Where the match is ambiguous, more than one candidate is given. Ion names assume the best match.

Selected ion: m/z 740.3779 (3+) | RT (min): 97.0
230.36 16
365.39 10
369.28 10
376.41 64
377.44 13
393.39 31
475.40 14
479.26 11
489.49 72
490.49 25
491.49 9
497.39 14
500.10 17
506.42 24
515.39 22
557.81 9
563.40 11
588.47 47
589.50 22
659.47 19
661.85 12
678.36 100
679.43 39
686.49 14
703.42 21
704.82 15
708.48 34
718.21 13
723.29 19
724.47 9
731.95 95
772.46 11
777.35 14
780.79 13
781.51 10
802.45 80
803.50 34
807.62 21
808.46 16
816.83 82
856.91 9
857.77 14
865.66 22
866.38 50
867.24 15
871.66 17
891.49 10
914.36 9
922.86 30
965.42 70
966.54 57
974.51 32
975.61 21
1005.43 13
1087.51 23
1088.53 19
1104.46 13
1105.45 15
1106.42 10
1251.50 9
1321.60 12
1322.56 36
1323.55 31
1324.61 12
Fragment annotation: y1 +K[TMT6plex] 376.41, y2 +L 489.49, y3 +V 588.47, y4 +A 659.47, y7²⁺ +PNQ 500.10, y8²⁺ +D 557.81, y10²⁺ +YE 703.42, b4 479.26, b13²⁺ 780.79, b14²⁺ +A 816.83, b15²⁺ +V 866.38, b16²⁺ +L 922.86, b14-H2O²⁺ 807.62, y1 iso1 377.44, y2 iso1 490.49, y3 iso1 589.50
ID: TYVDPHTYEDPNQAVLK[TMT6plex]
Estimated confidence: 98%
PTMs: a TMT 6/10/11-plex tag on K17
Formula: C97[13C]4H152N23[15N]O32
Monoisotopic mass: 2218.1109 Da
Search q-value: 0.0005
Measured neutral mass: 2218.112 Da

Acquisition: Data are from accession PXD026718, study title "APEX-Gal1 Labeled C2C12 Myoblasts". Source organism: Mus musculus. The enzyme used for digestion was trypsin. Acquired on Orbitrap Fusion with CID. Low-resolution MS/MS; allow 0.5 m/z on fragment masses.